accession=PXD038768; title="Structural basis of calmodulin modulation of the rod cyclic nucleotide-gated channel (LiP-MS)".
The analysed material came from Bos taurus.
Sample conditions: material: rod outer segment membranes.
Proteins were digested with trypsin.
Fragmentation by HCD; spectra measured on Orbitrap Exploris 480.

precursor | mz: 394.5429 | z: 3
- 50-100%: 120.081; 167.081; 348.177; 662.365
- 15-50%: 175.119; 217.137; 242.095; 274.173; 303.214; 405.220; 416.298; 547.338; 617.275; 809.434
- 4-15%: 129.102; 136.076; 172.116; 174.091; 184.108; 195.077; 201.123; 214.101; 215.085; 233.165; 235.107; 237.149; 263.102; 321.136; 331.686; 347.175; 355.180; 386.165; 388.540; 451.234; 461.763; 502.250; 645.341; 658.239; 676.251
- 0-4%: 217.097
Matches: {"QMIFDMLKR": "99%"}
Chemical formula: C52H88N14O13S2 | Mass error: -2.4 ppm | Backbone bonds with an ion: 7 of 8 | Precursor neutral mass: 1180.607 Da
Peak annotations: 175.119: y1 | 303.214: y2 | 416.298: y3 | 547.338: y4 | 274.173: y4++ | 662.365: y5 | 331.686: y5++ | 809.434: y6 | 405.220: y6++ | 461.763: y7++ | 645.341: y5-NH3 | 242.095: b2-H2O | 355.180: b3-H2O | 502.250: b4-H2O | 617.275: b5-H2O | 388.540: prec-H2O+++ | 235.107: int(FD-CO) | 263.102: int(FD) | 120.081: imm(F)